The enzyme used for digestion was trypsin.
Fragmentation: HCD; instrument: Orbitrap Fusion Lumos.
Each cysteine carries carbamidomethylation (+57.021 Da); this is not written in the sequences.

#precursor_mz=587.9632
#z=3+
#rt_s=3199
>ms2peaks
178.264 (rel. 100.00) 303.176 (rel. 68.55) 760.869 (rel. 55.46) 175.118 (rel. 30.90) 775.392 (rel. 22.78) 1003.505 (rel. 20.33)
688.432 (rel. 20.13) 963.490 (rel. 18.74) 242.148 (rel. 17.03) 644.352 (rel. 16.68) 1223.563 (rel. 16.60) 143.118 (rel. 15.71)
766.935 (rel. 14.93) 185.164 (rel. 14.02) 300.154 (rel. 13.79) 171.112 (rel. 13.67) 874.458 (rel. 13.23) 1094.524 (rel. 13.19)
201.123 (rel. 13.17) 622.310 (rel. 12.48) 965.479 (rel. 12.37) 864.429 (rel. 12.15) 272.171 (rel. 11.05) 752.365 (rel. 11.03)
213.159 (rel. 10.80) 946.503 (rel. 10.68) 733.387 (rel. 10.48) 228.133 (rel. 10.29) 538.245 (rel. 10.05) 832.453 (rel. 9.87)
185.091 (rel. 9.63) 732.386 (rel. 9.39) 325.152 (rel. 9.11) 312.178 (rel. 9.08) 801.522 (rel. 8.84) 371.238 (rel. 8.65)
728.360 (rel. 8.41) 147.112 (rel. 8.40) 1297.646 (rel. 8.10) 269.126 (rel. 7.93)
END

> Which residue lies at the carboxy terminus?
R = arginine.

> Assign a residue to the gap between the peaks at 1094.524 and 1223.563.
Gap 129.039: glutamate (E), residue mass 129.043.

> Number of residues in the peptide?
14 residues in total.

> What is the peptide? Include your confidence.
IQPSIEETEIFYHR
Assignment confidence: 99%
Could also be: nothing close

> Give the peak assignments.
175.118 [y1]; 242.148 [b2]; 312.178 [y2]; 622.310 [y4]; 752.365 [y12-NH3++]; 760.869 [y12++]; 864.429 [y6]; 965.479 [y7]; 1094.524 [y8]; 1223.563 [y9]

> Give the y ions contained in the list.
y1, y2, y4, y6, y7, y8, y9 and y12.

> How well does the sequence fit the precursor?
Taking 587.9651 as the calculated m/z, the error equals -3.2 ppm.

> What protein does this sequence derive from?
Sideroflexin 4 (SFXN4, A0A8I5P2P1, Papio anubis), residues 339 to 352.